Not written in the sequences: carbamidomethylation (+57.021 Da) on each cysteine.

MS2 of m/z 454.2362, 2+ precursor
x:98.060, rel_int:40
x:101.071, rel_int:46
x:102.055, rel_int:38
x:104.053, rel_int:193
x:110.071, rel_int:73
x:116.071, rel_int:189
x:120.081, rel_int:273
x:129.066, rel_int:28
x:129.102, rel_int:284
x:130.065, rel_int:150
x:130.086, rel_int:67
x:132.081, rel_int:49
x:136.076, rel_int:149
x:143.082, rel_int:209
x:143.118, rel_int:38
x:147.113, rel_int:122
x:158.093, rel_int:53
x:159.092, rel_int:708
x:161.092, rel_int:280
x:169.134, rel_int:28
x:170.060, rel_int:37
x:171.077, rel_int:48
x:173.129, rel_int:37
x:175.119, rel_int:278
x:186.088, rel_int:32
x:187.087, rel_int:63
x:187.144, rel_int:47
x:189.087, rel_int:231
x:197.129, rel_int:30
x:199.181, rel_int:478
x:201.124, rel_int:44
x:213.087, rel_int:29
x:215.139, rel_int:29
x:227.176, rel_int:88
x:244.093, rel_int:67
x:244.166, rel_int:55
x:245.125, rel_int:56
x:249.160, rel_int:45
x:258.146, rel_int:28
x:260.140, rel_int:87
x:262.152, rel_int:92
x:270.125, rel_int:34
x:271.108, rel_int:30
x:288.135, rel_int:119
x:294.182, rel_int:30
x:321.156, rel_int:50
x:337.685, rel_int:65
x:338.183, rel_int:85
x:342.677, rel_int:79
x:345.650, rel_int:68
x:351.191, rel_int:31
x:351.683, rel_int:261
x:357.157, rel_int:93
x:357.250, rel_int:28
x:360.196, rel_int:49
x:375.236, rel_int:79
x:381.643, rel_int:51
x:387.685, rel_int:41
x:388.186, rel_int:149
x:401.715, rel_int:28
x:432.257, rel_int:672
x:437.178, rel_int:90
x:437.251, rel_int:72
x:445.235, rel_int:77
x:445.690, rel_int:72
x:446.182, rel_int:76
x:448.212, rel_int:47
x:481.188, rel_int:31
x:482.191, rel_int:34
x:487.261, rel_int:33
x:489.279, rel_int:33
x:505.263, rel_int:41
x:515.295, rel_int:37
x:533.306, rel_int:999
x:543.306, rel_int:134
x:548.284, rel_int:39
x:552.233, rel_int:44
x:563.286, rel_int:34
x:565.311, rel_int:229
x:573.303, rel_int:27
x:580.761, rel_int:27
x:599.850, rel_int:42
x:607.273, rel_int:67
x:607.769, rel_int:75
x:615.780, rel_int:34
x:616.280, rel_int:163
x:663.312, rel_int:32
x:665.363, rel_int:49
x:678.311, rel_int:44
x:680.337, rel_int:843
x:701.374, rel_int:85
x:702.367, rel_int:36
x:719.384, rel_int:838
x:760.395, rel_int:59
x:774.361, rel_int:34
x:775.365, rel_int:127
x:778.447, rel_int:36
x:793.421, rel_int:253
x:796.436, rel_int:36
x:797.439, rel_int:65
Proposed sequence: STWTGISR (99%)
Mods: none; Calculated mass: 906.4559 Da; Error: +2.1 ppm; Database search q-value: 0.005; Measured neutral mass: 906.458 Da
Peak identities:
  175.119 y1
  262.152 y2
  375.236 y3
  432.257 y4
  533.306 y5
  719.384 y6
  360.196 y6++
  189.087 b2
  158.093 y1-NH3
  245.125 y2-NH3
  515.295 y5-H2O
  701.374 y6-H2O
  351.191 y6-H2O++
  351.683 y6-NH3++
  401.715 y7-H2O++
  171.077 b2-H2O
  357.157 b3-H2O
  161.092 a2
  445.235 p-H2O++
  173.129 int. IS-CO
  201.124 int. IS
  258.146 int. GIS
  260.140 int. TW-CO
  270.125 int. TW-H2O
  288.135 int. TW
  159.092 imm W

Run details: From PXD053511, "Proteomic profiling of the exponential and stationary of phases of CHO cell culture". Biological source: Cricetulus griseus. The sample: strain: CHO-K1GS (non-antibody producing); material: cell pellet; medium: CD FortiCHO with 4 mM L-glutamine; treatment: cycloheximide before harvest; dose: 100 µg/ml for 5 min; time: 96 h (exponential phase). The digestion used trypsin. Note that the data were acquired on Orbitrap Eclipse with HCD fragmentation.